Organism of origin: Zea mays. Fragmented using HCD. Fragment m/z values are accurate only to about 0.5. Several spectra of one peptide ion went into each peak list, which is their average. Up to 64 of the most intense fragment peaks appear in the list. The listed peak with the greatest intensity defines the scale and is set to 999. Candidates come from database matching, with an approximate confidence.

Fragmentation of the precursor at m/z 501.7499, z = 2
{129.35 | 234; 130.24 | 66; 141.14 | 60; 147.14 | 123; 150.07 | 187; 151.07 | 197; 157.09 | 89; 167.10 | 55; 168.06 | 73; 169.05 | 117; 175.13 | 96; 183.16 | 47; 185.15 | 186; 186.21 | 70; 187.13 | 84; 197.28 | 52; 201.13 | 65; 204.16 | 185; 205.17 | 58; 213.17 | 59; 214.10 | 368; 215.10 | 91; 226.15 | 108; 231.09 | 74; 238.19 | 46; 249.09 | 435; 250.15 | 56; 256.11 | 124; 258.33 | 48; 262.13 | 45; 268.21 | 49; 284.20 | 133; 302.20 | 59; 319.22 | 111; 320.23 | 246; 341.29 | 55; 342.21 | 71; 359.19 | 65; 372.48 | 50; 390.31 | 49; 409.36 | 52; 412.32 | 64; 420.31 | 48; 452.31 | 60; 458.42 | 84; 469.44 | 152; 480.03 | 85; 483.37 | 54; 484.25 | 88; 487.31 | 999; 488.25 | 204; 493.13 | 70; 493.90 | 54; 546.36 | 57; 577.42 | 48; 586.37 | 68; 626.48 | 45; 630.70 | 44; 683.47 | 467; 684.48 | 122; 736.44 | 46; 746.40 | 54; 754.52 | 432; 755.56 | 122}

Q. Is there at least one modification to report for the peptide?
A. Yes. Modification entry: oxidation on M2.

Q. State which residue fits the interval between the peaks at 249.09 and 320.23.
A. A gap of 71.14 fits alanine (A), residue mass 71.04.

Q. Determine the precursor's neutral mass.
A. The value is 1001.485 Da, the product of (m/z − 1.00728) and 2.

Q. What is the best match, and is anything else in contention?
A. TM(ox)APVPADGK
Confidence: 0.99
Lower-ranked matches: none

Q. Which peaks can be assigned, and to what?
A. y1+ = 147.14; y2-NH3+ = 187.13; y2+ = 204.16; b2-H2O+ = 231.09; b2+ = 249.09; y3+ = 319.22; b3+ = 320.23; y7++ = 342.21; y4+ = 390.31; y5+ = 487.31; y5+ 13C = 488.25; y6+ = 586.37; y7+ = 683.47; y8-H2O+ = 736.44; y8+ = 754.52; y8+ 13C = 755.56

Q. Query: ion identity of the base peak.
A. mz=487.31; ion=y5+; description=the last 5 residues (PADGK), charge 1+